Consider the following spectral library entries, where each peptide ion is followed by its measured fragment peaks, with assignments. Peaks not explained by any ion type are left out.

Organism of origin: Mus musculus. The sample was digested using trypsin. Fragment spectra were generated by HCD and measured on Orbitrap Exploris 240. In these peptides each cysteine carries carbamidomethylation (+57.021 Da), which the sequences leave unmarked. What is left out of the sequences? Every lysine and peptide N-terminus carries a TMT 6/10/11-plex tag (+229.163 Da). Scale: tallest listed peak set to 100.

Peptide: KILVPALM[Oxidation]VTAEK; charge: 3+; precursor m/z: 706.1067
- 169.094 18 = internal PA
- 201.120 12 = internal VT
- 230.166 75 = whole tag
- 282.177 10 = internal PAL
- 350.754 42 = b2 2+
- 376.269 68 = y1
- 407.295 93 = b3 2+
- 456.829 100 = b4 2+
- 505.309 35 = y2
- 510.282 9 = y7-NH3 2+
- 540.873 94 = b6 2+
- 576.347 59 = y3
- 587.419 20 = b1
- 597.413 54 = b7 2+
- 670.930 18 = b8 2+
- 677.392 90 = y4
- 700.499 31 = b2
- 776.457 38 = y5
- 813.583 60 = b3
- 859.493 33 = y6-CH4SO
- 884.655 21 = a4
- 912.648 60 = b4
- 972.578 9 = y7-CH4SO
- 1080.740 12 = b6
- 1140.662 20 = y9-CH4SO
ID confidence: very strong, 99%

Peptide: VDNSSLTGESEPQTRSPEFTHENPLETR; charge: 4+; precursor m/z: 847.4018
- 110.070 100 = imm H
- 120.079 14 = imm F
- 159.074 10 = internal TG
- 175.116 18 = y1
- 226.115 9 = internal PQ
- 227.099 6 = internal EP
- 230.166 22 = whole tag
- 239.110 9 = internal TH
- 276.162 48 = y2
- 444.259 32 = b2
- 498.240 12 = y8 2+
- 558.300 20 = b3
- 598.309 10 = y5-NH3
- 615.336 62 = y5
- 617.334 6 = a4
- 627.320 14 = b4-H2O
- 645.331 34 = b4
- 704.367 15 = a5
- 712.349 10 = y6-NH3
- 714.349 39 = b5-H2O
- 729.375 56 = y6
- 732.359 84 = b5
- 817.449 13 = a6
- 841.396 9 = y7-NH3
- 845.442 33 = b6
- 858.416 51 = y7
- 915.940 8 = b15 2+
- 946.489 12 = b7
- 995.473 21 = y8
- 1011.478 13 = y17-NH3 2+
- 1019.982 29 = y17 2+
- 1072.502 20 = b18 2+
- 1096.521 9 = y9
- 1128.023 13 = y19 2+
- 1128.516 22 = y19 2+ iso1
- 1132.548 21 = b9
- 1188.049 20 = b20-NH3 2+
- 1219.582 7 = b10
- 1243.585 7 = y10
- 1263.071 7 = y22-NH3 2+
- 1348.628 13 = b11
ID confidence: very strong, 99%

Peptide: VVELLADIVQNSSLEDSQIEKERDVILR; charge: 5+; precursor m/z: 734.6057
- 175.116 22 = y1
- 201.120 12 = internal SL
- 202.079 5 = internal NS
- 228.131 8 = internal VQ
- 229.115 8 = internal VE
- 230.166 5 = whole tag
- 300.150 14 = internal LAD
- 329.233 7 = b1
- 428.301 6 = b2
- 500.347 18 = y4
- 557.341 59 = b3
- 572.329 22 = y12 3+
- 572.664 25 = y12 3+ iso1
- 629.386 7 = y8 2+
- 642.429 7 = a4
- 653.684 8 = y14 3+
- 670.423 100 = b4
- 691.378 4 = y15 3+
- 691.713 8 = y15 3+ iso1
- 720.388 11 = y16 3+
- 749.397 12 = y17 3+
- 749.732 22 = y17 3+ iso1
- 783.504 31 = b5
- 787.412 17 = y18 3+
- 787.746 31 = y18 3+ iso1
- 830.098 7 = y19 3+
- 830.431 16 = y19 3+ iso1
- 849.477 8 = y12-NH3 2+
- 854.540 10 = b6
- 857.989 24 = y12 2+
- 863.117 7 = y20 3+
- 863.454 19 = y20 3+ iso1
- 915.503 12 = y13 2+
- 916.005 15 = y13 2+ iso1
- 969.565 97 = b7
- 971.509 4 = y14-NH3 2+
- 972.015 6 = y14-NH3 2+ iso1
- 980.023 14 = y14 2+
- 1036.564 6 = y15 2+
- 1037.067 10 = y15 2+ iso1
- 1080.079 10 = y16 2+
- 1082.650 8 = b8
- 1123.595 9 = y17 2+
- 1124.095 15 = y17 2+ iso1
- 1172.106 8 = y18-NH3 2+
- 1180.611 12 = y18 2+
ID confidence: very strong, 99%